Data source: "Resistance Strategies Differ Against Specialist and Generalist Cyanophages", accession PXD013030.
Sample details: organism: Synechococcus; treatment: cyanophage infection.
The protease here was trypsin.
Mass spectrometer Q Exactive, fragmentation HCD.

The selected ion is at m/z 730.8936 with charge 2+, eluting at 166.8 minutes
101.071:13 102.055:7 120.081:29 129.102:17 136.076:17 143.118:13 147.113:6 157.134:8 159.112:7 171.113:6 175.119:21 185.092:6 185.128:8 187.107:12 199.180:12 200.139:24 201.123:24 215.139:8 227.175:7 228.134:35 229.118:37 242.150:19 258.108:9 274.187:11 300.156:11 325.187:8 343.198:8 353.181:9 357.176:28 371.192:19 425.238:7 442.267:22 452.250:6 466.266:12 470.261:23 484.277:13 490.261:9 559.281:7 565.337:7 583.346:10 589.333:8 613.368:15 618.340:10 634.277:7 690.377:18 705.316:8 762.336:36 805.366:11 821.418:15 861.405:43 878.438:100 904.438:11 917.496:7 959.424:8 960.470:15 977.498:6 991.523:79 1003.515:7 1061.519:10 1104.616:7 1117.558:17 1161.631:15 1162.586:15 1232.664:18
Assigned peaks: 878.44 is y8; 991.52 is y9; 861.41 is y8-NH3; 229.12 is b2; 357.18 is b4; 201.12 is a2; 470.26 is b5; 442.27 is a5; 175.12 is y1; 371.19 is EAGI internal; 242.15 is AGI internal; 1232.66 is y12; 690.38 is y6; 1161.63 is y11; 821.42 is y7; 143.12 is GI-CO internal; 187.11 is VS internal; 199.18 is II-CO internal; 274.19 is y2; 300.16 is b3; 583.35 is b6; 490.26 is y4; 258.11 is EAG internal; 589.33 is y5; 159.11 is VS-CO internal; 565.34 is b6-H2O; 1104.62 is y10; 102.06 is Imm-E; 227.18 is II internal; 171.11 is GI internal; 452.25 is b5-H2O
Leading candidate: VEAGIIGMTVSEVR
Estimated probability: 99%
Other candidates: none in contention
Molecular formula: C62H109N17O21S
Monoisotopic mass: 1459.7705 Da
Matched intensity: 60%
Cleavages seen: 11 of 13
Neutral mass: 1459.773 Da
Specificity: one end was not made by the enzyme